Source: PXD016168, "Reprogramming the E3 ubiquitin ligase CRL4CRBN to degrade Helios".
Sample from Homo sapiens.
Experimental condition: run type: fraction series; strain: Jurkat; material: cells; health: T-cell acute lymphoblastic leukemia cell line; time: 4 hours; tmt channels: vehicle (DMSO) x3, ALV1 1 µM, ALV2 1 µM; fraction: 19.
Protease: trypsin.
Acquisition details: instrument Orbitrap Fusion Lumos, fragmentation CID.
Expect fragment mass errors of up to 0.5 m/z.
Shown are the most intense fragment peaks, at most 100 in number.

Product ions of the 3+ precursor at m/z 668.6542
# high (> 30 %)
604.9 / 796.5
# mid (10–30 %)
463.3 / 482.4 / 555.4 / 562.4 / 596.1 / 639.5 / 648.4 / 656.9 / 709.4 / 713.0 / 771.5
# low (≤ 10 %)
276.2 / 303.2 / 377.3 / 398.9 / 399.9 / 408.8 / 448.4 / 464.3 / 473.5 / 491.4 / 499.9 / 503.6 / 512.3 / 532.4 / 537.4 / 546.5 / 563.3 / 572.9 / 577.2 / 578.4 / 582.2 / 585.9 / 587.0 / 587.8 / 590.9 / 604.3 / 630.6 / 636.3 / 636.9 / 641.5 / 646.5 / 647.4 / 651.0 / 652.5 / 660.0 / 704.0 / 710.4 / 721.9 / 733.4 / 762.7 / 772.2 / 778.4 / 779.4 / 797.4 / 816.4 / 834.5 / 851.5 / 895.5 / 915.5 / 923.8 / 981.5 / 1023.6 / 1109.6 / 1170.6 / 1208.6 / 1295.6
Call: (tmt)-TSNNSTM(ox)QVSFVC(cam)QR, secure
Modifications: a TMT 6/10/11-plex tag on the N-terminus, oxidation on M7 and carbamidomethylation on C13
Chemical formula: C78[13C]4H135N24[15N]O29S2
Mass error: +0.2 ppm
Explained intensity: 81%
Backbone bonds with an ion: 11 of 14
Taxon: Homo sapiens
Order taken from the database: T1-N4
Interpreted peaks: 463.3 y3, 464.3 y3 iso1, 482.4 b7-H2O^2, 491.4 b7^2, 546.5 b8-H2O^2, 555.4 b8^2, 562.4 y4, 563.3 y4 iso1, 585.9 y9^2, 596.1 b9-H2O^2, 604.9 b9^2, 636.3 y10^2, 639.5 b10-H2O^2, 646.5 b4, 648.4 b10^2, 709.4 y5, 710.4 y5 iso1, 713.0 b11-H2O^2, 721.9 b11^2, 733.4 b5, 771.5 b12^2, 796.5 y6, 797.4 y6 iso1, 834.5 b6, 851.5 b13^2, 895.5 y7, 915.5 b14^2, 981.5 b7, 1023.6 y8, 1109.6 b8, 1170.6 y9, 1208.6 b9